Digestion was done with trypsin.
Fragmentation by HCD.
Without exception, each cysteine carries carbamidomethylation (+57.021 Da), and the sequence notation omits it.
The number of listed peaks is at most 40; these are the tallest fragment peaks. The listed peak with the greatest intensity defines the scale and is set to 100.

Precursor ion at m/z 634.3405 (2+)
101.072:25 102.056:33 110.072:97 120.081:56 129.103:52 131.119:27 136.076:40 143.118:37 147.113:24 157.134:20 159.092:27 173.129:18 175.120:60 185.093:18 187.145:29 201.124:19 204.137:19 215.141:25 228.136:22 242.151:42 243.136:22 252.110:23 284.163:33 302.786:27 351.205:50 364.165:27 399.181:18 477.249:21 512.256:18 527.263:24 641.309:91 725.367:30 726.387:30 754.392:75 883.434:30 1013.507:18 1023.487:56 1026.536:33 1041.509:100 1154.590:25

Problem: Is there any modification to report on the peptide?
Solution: No modification to report.

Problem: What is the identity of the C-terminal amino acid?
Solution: Lysine, K.

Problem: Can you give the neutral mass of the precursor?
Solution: 1266.666 Da, from (m/z − 1.00728) × 2.

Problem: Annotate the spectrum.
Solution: 120.081 (immonium F) | 129.103 (y1-H2O) | 242.151 (b2) | 1026.536 (y9) | 725.367 (y6) | 364.165 (y3) | 101.072 (immonium Q) | 1154.590 (y10) | 147.113 (y1) | 477.249 (y4) | 204.137 (y2)

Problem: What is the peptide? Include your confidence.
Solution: IQTSITFLCGK (confident)

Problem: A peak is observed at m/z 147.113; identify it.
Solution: The ion y1 gives the peak at m/z 147.113; it corresponds to the last residue (K), charge 1+.